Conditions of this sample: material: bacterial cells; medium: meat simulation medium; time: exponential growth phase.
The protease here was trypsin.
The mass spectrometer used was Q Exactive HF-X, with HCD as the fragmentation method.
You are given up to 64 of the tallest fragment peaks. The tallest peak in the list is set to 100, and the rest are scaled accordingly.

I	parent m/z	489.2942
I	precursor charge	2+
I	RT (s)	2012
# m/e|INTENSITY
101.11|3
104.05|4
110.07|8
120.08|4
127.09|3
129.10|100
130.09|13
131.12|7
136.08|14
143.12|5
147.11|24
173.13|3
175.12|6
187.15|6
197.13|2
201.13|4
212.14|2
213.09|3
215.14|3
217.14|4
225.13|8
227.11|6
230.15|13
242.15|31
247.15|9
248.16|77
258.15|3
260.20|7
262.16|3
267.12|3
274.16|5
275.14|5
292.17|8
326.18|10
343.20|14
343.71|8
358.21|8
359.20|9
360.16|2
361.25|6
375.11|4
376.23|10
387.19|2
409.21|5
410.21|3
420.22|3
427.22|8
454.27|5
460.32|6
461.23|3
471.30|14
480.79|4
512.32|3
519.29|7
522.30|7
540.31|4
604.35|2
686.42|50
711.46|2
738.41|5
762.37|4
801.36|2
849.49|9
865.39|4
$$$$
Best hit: KYPEVTIK - very high
Elemental formula: C46H76N10O13; Precursor mass error: +14.8 ppm; Explained intensity: 45%; Bond coverage: 6 of 7; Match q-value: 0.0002; Protein: dUTP diphosphatase (dut, A0A1D2K4F2); Residues: 15-22; Protein's organism: Brochothrix thermosphacta; Neutral mass: 976.574 Da
Ion assignments: 129.10 y1-H2O | 686.42 y6 | 147.11 y1 | 136.08 imm. Y | 130.09 y1-NH3 | 326.18 internal PEV | 849.49 y7 | 427.22 internal PEVT | 343.71 y6++ | 292.17 b2 | 260.20 y2 | 361.25 y3 | 460.32 y4 | 275.14 b2-NH3 | 274.16 b2-H2O | 540.31 internal PEVTI | 101.11 a1